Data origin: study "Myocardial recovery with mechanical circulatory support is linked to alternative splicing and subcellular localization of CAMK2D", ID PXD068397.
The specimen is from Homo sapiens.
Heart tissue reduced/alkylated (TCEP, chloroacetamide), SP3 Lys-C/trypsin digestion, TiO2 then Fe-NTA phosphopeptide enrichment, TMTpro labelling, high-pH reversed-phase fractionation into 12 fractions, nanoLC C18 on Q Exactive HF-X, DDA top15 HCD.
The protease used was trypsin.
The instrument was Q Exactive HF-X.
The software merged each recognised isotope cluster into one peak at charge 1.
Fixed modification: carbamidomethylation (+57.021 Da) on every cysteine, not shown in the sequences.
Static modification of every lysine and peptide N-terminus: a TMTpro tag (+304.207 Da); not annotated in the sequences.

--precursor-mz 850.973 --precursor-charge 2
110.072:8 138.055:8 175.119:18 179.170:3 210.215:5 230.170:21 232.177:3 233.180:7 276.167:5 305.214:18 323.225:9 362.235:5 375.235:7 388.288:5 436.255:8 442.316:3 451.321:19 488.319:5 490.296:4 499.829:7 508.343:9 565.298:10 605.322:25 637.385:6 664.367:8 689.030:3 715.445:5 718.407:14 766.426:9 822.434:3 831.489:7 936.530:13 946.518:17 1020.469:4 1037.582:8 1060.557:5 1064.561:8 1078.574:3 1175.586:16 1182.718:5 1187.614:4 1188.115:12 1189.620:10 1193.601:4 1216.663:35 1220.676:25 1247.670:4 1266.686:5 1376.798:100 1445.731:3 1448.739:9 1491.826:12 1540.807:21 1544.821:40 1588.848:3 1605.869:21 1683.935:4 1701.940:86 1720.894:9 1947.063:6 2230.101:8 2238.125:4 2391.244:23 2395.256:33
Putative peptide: MEVTGLEEGK (confidence 0.99)
Modifications: only the fixed ones | Elemental formula: C61[13C]14H127N13[15N]4O24S | Calculated mass: 1699.9312 Da | Share of listed intensity explained: 17% | Bonds covered: 9 of 9 | Source protein: Titin (TTN, Q8WZ42) | Residues: 14573-14582 | Protein's organism: Homo sapiens | Precursor neutral mass: 1699.931 Da | Residues the ladder does not order: none
Fragment ions:
y1	451.321
y2	508.343
y3	637.385
y4	766.426
y6	936.530
y7	1037.582
b1	436.255
b2	565.298
b3	664.367
b5	822.434
b7	1064.561
b8	1193.601
y9-H2O	1247.670
b8-H2O	1175.586
tag ion	305.214